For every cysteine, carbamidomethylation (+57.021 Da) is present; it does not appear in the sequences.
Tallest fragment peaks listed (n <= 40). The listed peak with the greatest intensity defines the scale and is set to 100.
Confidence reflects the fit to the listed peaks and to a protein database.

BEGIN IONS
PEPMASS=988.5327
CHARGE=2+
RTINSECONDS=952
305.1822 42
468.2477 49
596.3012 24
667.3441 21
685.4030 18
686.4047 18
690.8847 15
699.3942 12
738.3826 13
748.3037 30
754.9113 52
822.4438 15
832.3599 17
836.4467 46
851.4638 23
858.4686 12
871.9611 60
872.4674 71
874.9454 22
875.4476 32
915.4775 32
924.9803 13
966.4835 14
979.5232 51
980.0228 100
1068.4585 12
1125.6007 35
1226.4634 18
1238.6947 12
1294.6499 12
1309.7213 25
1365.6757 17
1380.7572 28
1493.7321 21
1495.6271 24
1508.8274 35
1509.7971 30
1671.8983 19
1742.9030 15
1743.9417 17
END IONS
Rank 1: VKAAIQAGRDDLAAQYASK (0.99)
Modified residues: none
Formula: C85H142N26O28
Calculated mass: 1975.0487 Da
Error: +1.1 ppm
Explained intensity: 79%
Protein: PspA/IM30 family protein (MXAN_5703, Q1D0I2)
Protein positions: 73-91
Observed mass: 1975.051 Da
Stretches of unproven order: V1-K2, A3-I5, G8-D10
Identified fragments: 305.1822 y3; 468.2477 y4; 596.3012 y5; 667.3441 y6; 738.3826 y7; 851.4638 y8; 966.4835 y9; 1294.6499 y12; 1365.6757 y13; 1493.7321 y14; 874.9454 y17(2+); 1125.6007 b11; 1238.6947 b12; 1309.7213 b13; 1380.7572 b14; 690.8847 b14(2+); 1508.8274 b15; 754.9113 b15(2+); 1671.8983 b16; 836.4467 b16(2+); 1742.9030 b17; 871.9611 b17(2+); 915.4775 b18(2+); 979.5232 prec-H2O(2+); 980.0228 prec-NH3(2+); 872.4674 b17(2+) isotope; 875.4476 y17(2+) isotope

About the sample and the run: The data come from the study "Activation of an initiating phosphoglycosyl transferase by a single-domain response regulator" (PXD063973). Origin (species): Myxococcus xanthus DK 1622. Protease: trypsin. Instrument = Orbitrap Exploris 480; fragmentation = HCD.